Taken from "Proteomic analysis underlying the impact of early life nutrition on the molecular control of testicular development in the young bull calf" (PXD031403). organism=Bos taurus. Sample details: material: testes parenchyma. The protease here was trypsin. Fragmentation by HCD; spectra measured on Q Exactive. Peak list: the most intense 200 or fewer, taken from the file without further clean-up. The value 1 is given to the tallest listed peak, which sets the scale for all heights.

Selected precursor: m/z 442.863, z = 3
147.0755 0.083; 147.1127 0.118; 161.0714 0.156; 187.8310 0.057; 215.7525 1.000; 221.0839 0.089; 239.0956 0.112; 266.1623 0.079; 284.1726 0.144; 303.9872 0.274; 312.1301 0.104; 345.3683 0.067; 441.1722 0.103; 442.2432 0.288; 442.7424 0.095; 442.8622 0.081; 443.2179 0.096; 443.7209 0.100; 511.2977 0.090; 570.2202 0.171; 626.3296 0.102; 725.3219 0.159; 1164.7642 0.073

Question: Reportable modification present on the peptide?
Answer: No modification to report.

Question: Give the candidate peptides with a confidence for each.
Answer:
1. SSHEEMDNLHK (confidence 0.99)

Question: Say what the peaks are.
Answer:
147.1127,y1
284.1726,y2
511.2977,y4
626.3296,y5
312.1301,b3
441.1722,b4
570.2202,b5
266.1623,y2-H2O
147.0755,a2
442.8622,precursor+++